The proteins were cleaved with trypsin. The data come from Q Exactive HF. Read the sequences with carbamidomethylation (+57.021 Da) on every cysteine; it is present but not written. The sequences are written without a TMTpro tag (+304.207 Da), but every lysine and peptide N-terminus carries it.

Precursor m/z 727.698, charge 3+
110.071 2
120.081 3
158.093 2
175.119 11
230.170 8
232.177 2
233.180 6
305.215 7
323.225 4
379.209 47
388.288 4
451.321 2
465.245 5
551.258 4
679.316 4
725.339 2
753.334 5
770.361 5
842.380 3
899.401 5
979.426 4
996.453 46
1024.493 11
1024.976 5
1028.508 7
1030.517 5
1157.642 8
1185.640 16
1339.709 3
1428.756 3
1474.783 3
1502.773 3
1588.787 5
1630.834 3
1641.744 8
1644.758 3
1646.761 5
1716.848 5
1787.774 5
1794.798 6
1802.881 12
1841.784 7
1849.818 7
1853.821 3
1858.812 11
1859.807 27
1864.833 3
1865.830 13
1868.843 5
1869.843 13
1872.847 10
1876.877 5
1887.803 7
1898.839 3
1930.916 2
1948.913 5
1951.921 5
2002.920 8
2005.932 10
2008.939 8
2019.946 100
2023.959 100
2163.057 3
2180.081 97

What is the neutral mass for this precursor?
2180.072 Da, found by subtracting 1.00728 from the m/z and multiplying the difference by 3.

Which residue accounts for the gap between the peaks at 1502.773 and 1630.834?
The difference is 128.061, which corresponds to glutamine (Q), residue mass 128.059.

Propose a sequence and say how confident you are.
CQCKPGYQGDGFR, 99%

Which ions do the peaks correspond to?
379.209 -> y3; 996.453 -> y9; 1185.640 -> b4; 1802.881 -> b10; 175.119 -> y1; 1157.642 -> a4; 305.215 -> intact tag; 465.245 -> b1; 1716.848 -> y12; 1588.787 -> y11; 899.401 -> y8; 753.334 -> b3; 551.258 -> y5; 979.426 -> y9-NH3; 679.316 -> y6; 1630.834 -> b8; 1428.756 -> y10; 1502.773 -> b7; 1474.783 -> a7; 120.081 -> imm(F); 1339.709 -> b6; 842.380 -> y7; 158.093 -> y1-NH3; 725.339 -> a3

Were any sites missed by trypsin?
No, none.

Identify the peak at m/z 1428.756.
Ion: y10. m/z: 1428.756. Corresponds to the last 10 residues (KPGYQGDGFR), charge 1+.

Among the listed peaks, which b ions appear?
b1, b3, b4, b6, b7, b8 and b10.